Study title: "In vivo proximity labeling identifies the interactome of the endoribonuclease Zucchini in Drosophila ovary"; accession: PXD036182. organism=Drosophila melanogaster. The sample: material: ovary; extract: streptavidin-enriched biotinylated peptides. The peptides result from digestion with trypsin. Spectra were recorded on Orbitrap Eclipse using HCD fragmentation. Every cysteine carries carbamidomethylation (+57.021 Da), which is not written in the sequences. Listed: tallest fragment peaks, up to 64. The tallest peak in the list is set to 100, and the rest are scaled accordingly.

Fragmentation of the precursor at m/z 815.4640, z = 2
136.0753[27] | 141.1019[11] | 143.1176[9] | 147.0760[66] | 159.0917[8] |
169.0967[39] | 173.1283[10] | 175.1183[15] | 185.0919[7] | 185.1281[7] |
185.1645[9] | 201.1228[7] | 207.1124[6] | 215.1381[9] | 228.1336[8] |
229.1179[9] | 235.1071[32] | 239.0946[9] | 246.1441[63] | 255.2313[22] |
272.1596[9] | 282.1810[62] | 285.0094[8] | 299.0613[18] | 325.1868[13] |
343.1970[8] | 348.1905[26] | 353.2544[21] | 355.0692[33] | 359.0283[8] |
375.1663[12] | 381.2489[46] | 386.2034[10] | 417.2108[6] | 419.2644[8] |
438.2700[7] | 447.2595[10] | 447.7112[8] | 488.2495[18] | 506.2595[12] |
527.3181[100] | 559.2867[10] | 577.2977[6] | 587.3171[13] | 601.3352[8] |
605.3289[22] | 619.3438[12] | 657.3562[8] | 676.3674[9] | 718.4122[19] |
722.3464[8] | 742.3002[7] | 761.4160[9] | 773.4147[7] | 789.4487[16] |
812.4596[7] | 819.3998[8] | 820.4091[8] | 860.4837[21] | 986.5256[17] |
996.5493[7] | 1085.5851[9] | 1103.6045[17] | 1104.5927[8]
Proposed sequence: YALVSAIAASGVPALVQ - 99%
Mods: none
Molecular formula: C75H124N18O22
Matched intensity: 63%
Neutral mass: 1628.913 Da
Peptide ends: one end was not made by the enzyme
Order taken from the database: Y1-A2, S5-A6, S10-V12, P13-L15
Explained peaks:
imm(Y) 136.08
PA-CO internal 141.10
y1 147.08
PA internal 169.10
AL internal 185.13
a2 207.11
y2-H2O 228.13
y2-NH3 229.12
b2 235.11
y2 246.14
SAI internal 272.16
PAL internal 282.18
GVPA internal 325.19
SAIA internal 343.20
b3 348.19
VPAL internal 381.25
a4 419.26
b4 447.26
y5 527.32
b6-H2O 587.32
b6 605.33
b7 718.41
b8 789.45
b9 860.48
b11-H2O 986.53
b12 1103.60